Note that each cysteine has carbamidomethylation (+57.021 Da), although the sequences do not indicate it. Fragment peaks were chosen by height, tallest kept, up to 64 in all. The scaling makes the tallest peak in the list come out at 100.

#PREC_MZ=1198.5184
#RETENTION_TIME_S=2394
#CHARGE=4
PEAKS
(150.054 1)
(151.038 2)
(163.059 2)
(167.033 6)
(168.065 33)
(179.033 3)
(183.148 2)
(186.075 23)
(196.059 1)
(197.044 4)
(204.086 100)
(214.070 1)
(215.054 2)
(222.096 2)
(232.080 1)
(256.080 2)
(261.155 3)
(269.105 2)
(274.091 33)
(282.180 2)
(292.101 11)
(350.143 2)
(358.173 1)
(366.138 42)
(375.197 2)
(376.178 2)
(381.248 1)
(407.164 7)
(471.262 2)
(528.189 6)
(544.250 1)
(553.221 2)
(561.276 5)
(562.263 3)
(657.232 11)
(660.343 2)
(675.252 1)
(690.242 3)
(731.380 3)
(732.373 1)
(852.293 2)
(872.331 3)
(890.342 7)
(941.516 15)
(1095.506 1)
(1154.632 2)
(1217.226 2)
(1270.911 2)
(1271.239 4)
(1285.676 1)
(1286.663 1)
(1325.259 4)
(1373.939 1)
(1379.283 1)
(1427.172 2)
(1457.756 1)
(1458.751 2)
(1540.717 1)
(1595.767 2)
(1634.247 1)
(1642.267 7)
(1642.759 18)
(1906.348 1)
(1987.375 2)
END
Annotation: 261.155 y3, 375.197 y4, 561.276 y5, 660.343 y6, 731.380 y7, 941.516 y9, 471.262 y9²⁺, 1154.632 y11, 1285.676 y12, 1457.756 y14, 269.105 b2, 675.252 b5, 890.342 b7, 358.173 y4-NH3, 544.250 y5-NH3, 872.331 b7-H2O, 168.065 HexNAc-2H2O, 186.075 HexNAc-H2O, 204.086 HexNAc, 274.091 NeuAc-H2O, 292.101 NeuAc, 366.138 HexHexNAc, 528.189 Hex2HexNAc, 657.232 HexHexNAcNeuAc, 1270.911 Y4³⁺, 1540.717 Y0²⁺, 1642.267 Y1²⁺, 282.180 internal PIA, 381.248 internal VPIA, 1271.239 Y4³⁺ 13C, 1458.751 y14 13C, 1642.759 Y1²⁺ 13C
Match: MHYDQSQPPYYNVTAMNVPIAVWNGGK carrying about 1711 Da of N-glycan of unsettled composition, probability 90%
Precursor neutral mass: 4790.044 Da

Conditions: Proteolysis: trypsin. Note that fragmentation was by HCD.